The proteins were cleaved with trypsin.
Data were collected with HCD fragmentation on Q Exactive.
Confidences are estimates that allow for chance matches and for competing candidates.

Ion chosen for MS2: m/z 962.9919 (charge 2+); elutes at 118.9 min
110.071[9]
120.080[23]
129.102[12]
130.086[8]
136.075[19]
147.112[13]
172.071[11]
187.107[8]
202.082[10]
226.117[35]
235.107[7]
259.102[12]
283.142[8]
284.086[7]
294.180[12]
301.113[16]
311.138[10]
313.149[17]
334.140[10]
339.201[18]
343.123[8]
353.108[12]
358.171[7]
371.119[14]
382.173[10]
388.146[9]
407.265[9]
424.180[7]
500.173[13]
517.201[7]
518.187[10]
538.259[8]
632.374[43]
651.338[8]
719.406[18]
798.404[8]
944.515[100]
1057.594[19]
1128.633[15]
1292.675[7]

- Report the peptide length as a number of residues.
  It has 17 residues.

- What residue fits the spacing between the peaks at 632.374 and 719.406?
  Observed difference: 87.032. Matching residue: serine (S). Residue mass: 87.032.

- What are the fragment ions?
  147.11 y1
294.18 y2
407.27 y3
632.37 y5
719.41 y6
944.52 y8
1057.59 y9
1128.63 y10
187.11 b2
358.17 b4
129.10 y1-H2O
130.09 y1-NH3
283.14 b3-H2O
172.07 internal NG
202.08 internal SN
226.12 internal PQ
235.11 internal YA
259.10 internal SNG
301.11 internal NGE
311.14 internal FY
313.15 internal PQS
334.14 internal GEF
339.20 internal LPQ
382.17 internal FYA
388.15 internal SNGE
538.26 internal PQSPQ
120.08 imm F
136.08 imm Y

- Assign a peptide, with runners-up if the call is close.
  VSNGEFYALPQSPQLFK, probability 99%